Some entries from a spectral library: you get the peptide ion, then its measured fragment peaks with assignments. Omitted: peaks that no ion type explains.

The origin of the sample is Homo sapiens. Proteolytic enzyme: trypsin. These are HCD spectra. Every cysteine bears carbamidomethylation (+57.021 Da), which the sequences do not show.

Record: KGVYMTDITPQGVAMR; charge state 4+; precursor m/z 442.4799
129.103 = 250 = int GV-CO / 136.076 = 268 = Y immonium / 157.098 = 42 = int GV / 158.092 = 109 = y1-NH3 / 171.113 = 62 = int VA / 175.090 = 64 = int AM-CO / 175.119 = 553 = y1 / 181.098 = 49 = int TP-H2O
186.124 = 74 = b2 / 187.145 = 43 = int IT-CO / 198.124 = 62 = int PQ-CO / 199.108 = 48 = int TP / 201.124 = 298 = int DI-CO / 203.085 = 40 = int AM / 215.140 = 77 = int IT / 217.082 = 118 = int TD
226.119 = 375 = int PQ / 228.136 = 67 = int GVA / 229.117 = 92 = int DI / 267.182 = 100 = b3-H2O / 283.141 = 178 = int PQG / 285.193 = 140 = b3 / 289.133 = 122 = y2-NH3 / 306.160 = 221 = y2
320.161 = 55 = int GVY / 330.167 = 97 = int TDI / 360.171 = 98 = y3-NH3 / 377.197 = 999 = y3 / 379.703 = 83 = y7^2 / 420.264 = 94 = a4 / 430.246 = 100 = b4-H2O / 431.216 = 68 = int TDIT
448.256 = 706 = b4 / 476.267 = 156 = y4 / 533.288 = 994 = y5 / 579.297 = 311 = b5 / 644.320 = 236 = y6-NH3 / 661.348 = 186 = y6 / 758.399 = 414 = y7 / 777.359 = 115 = b7-H2O
795.370 = 118 = b7 / 859.450 = 48 = y8 / 991.492 = 83 = b9-H2O
Confidence in the match: firm